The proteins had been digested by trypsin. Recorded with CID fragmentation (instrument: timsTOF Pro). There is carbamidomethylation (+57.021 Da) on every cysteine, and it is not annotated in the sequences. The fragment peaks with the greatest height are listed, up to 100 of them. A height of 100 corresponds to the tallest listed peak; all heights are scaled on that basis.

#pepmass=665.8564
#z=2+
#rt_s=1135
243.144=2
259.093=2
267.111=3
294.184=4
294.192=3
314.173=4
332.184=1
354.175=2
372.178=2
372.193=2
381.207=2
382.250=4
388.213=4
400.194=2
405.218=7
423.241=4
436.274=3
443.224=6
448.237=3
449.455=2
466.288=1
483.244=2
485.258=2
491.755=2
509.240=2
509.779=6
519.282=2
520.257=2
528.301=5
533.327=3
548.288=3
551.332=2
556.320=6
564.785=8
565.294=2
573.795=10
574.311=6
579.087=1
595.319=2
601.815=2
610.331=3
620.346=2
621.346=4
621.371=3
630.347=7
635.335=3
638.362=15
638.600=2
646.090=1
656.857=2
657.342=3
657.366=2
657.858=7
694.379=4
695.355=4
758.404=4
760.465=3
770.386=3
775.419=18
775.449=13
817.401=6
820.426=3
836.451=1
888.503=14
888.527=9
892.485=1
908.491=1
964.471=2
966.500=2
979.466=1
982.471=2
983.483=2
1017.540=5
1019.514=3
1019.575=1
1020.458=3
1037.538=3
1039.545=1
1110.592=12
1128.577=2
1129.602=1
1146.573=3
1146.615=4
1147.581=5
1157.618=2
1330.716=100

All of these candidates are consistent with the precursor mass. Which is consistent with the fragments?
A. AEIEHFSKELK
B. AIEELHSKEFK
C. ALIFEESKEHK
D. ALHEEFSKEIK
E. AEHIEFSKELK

AIEELHSKEFK, choice B.

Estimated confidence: 99%
Explained peaks:
1330.716 → precursor
775.419 → y6
638.362 → y5
888.503 → y7
573.795 → y9++
564.785 → y9-H2O++
630.347 → y10++
405.218 → y3-H2O
443.224 → b4
1017.540 → y8
314.173 → b3
621.346 → y10-H2O++
758.404 → y6-NH3
294.184 → y2
388.213 → y6++
1037.538 → b9
1019.514 → b9-H2O
1146.573 → y9
657.342 → precursor-NH3++
1128.577 → y9-H2O
509.240 → int(EELH)
551.332 → y4
620.346 → y5-H2O
656.857 → precursor-H2O++
372.178 → int(IEE)
565.294 → y9-NH3++
908.491 → b8